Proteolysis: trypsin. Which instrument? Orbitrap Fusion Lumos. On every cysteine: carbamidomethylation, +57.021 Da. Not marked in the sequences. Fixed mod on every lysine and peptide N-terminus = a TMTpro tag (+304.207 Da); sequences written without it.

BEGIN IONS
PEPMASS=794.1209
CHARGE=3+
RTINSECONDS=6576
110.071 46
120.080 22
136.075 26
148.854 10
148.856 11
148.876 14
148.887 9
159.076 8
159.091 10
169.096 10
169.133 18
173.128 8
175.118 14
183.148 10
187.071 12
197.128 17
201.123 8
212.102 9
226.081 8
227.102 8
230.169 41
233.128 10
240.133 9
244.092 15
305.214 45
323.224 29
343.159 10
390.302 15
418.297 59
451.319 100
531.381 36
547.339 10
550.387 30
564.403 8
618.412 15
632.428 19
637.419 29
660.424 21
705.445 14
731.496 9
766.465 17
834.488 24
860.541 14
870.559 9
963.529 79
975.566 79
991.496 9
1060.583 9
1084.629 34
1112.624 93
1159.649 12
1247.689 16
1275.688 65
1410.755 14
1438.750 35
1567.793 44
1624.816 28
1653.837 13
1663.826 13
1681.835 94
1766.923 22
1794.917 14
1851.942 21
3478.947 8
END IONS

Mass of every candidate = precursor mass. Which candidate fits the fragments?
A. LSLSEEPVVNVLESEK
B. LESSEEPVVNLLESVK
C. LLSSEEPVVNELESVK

LLSSEEPVVNELESVK, choice C. b and y ion matches: 8 for A, 6 for B and 12 for C.

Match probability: 0.99
Interpreted peaks: 305.214 is cleaved tag, 343.159 is int VNE, 390.302 is a1+, 418.297 is b1+, 451.319 is y1+, 531.381 is b2+, 550.387 is y2+, 618.412 is b3+, 637.419 is y3+, 705.445 is b4+, 766.465 is y4+, 834.488 is b5+, 963.529 is b6+, 1060.583 is b7+, 1159.649 is b8+